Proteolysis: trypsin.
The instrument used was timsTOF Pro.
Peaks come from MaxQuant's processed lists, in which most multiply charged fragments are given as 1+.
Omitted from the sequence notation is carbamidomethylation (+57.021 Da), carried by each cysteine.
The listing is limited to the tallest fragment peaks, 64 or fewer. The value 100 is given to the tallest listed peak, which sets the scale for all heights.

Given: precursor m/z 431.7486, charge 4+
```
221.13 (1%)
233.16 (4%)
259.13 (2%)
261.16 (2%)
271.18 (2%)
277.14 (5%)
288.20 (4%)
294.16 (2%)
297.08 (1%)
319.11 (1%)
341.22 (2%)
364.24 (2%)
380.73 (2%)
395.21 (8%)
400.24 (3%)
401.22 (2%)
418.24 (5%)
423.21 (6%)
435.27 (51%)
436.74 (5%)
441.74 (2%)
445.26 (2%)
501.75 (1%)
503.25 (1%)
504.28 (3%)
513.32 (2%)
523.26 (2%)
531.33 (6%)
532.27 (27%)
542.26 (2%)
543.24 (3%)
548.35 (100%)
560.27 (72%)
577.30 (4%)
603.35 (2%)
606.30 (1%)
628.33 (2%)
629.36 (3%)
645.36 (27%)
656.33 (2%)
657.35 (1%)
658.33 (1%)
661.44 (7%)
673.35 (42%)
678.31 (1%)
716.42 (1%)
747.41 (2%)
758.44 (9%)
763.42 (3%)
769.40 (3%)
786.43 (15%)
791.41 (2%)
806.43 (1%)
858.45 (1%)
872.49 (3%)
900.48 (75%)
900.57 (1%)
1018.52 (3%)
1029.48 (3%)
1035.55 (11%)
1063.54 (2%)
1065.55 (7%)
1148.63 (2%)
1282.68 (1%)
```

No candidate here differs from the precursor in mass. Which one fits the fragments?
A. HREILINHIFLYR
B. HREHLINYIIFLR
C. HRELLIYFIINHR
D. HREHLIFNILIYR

Answer B: HREHLINYIIFLR.

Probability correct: 0.99
Peak assignments: 233.16 [internal-IF-28]; 261.16 [internal-IF]; 271.18 [y2-17]; 277.14 [b2-17]; 288.20 [y2]; 294.16 [b2]; 341.22 [internal-LIN]; 395.21 [a3]; 418.24 [y3-17]; 423.21 [b3]; 435.27 [y3]; 441.74 [b7-18(2+)]; 504.28 [internal-LINY]; 531.33 [y4-17]; 532.27 [b8(2+)]; 543.24 [b4-17]; 548.35 [y4]; 560.27 [b4]; 645.36 [b10(2+)]; 661.44 [y5]; 673.35 [b5]; 758.44 [a6]; 786.43 [b6]; 872.49 [a7]; 900.48 [b7]; 1035.55 [a8]; 1063.54 [b8]